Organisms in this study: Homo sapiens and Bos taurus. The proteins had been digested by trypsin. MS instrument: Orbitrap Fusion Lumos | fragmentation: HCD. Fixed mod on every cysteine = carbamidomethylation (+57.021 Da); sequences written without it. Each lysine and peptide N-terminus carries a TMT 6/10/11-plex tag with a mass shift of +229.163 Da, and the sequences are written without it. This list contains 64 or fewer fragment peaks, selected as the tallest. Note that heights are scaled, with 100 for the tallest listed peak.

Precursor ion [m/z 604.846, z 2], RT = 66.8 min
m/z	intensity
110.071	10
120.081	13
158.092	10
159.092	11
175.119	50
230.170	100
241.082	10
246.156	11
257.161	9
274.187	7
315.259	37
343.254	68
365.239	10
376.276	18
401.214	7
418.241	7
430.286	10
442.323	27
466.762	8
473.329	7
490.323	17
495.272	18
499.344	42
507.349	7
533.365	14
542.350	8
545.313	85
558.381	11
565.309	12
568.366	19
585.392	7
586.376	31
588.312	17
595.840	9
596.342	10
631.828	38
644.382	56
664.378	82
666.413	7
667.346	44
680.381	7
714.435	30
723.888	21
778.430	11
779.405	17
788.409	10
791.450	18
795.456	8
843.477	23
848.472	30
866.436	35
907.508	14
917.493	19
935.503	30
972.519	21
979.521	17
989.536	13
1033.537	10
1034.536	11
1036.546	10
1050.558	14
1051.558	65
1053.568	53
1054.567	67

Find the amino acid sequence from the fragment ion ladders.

Precursor at m/z 604.846 and 2+, hence neutral mass 1207.677 Da.

y series from the C-terminal end, starting value H2O + H+ (19.018):
y1 175.119: +156.101 = R
y2 274.187: +99.068 = V
y4 418.241: +144.054 = tentatively G + S, order unknown
y5 565.309: +147.068 = F
y6 664.378: +99.069 = V
y7 779.405: +115.027 = D
y8 866.436: +87.031 = S
From the final y ion to the whole peptide (MH+): 342.25 = L/I with the terminal +229.16

Reading the b ions from the N-terminus, with a proton (1.007) as the start:
b1 343.254: +342.247 = L/I with the terminal +229.16
b2 430.286: +87.032 = S
b3 545.313: +115.027 = D
b4 644.382: +99.069 = V
b5 791.450: +147.068 = F
b6 848.472: +57.022 = G
b7 935.503: +87.031 = S
From the end of the b ladder to the whole peptide (MH+, less water): 255.17 = tentatively R + V, order unknown

This spectrum was matched to LSDVFGSVR, which has a computed mass of 1207.676 Da. These steps cannot tell L from I.

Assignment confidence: confident
Marked peaks: 120.081 is F immonium; 158.092 is y1-NH3; 175.119 is y1; 230.170 is whole tag; 257.161 is y2-NH3; 274.187 is y2; 315.259 is a1; 343.254 is b1; 401.214 is y4-NH3; 418.241 is y4; 430.286 is b2; 545.313 is b3; 565.309 is y5; 595.840 is parent-H2O++; 596.342 is parent-H2O++ 13C; 644.382 is b4; 664.378 is y6; 779.405 is y7; 791.450 is b5; 848.472 is b6; 866.436 is y8; 907.508 is a7; 917.493 is b7-H2O; 935.503 is b7